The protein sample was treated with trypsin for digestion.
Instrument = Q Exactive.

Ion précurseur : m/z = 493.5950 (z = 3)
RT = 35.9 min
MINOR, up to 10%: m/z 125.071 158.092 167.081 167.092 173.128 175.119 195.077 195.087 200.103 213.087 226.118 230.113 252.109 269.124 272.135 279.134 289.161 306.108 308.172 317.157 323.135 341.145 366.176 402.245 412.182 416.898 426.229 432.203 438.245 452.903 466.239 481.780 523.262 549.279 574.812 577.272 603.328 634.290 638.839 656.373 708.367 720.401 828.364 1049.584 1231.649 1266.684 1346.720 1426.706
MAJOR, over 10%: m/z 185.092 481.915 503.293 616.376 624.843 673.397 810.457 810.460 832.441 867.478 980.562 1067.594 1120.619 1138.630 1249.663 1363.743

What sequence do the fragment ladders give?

The precursor m/z of 493.5950 at charge 3+ translates to a neutral mass of 1477.763 Da.

Reading the y ions from the C-terminus, with water plus a proton (19.018) as the start:
y1 175.119: +156.101 = R
y2 289.161: +114.042 = N
y3 402.245: +113.084 = L/I
y4 503.293: +101.048 = T
y5 616.376: +113.083 = L/I
y6 673.397: +57.021 = G
y7 810.457: +137.060 = H
y8 867.478: +57.021 = G
y9 980.562: +113.084 = L/I
y10 1067.594: +87.032 = S
y11 1138.630: +71.036 = A
y12 1266.684: +128.054 = Q
y13 1363.743: +97.059 = P
From the last y ion up to MH+: 115.03 = D

b series, N-terminal end first, starting from the mass of a proton (1.007):
b2 213.087: +212.080 = tentatively D + P, order unknown
b3 341.145: +128.058 = Q
b4 412.182: +71.037 = A

We match the spectrum to DPQASIGHGITINR, calculated mass 1477.764 Da. Caveat: nothing in these steps tells L from I.

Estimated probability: 99%
Marked peaks: 158.09 [y1-NH3]; 167.09 [internal GH-CO]; 175.12 [y1]; 185.09 [a2]; 195.08 [b2-H2O]; 195.09 [internal GH]; 200.10 [internal QA]; 213.09 [b2]; 226.12 [internal PQ]; 252.11 [internal GHG]; 272.14 [y2-NH3]; 289.16 [y2]; 308.17 [internal IGH]; 323.14 [b3-H2O]; 341.15 [b3]; 402.25 [y3]; 412.18 [b4]; 432.20 [b9^2+]; 481.78 [y9-H2O^2+]; 503.29 [y4]; 616.38 [y5]; 624.84 [y12-H2O^2+]; 656.37 [y6-NH3]; 673.40 [y6]; 810.46 [y7]; 867.48 [y8]; 980.56 [y9]; 1049.58 [y10-H2O]; 1067.59 [y10]; 1120.62 [y11-H2O]; 1138.63 [y11]; 1249.66 [y12-NH3]; 1266.68 [y12]; 1346.72 [y13-NH3]; 1363.74 [y13]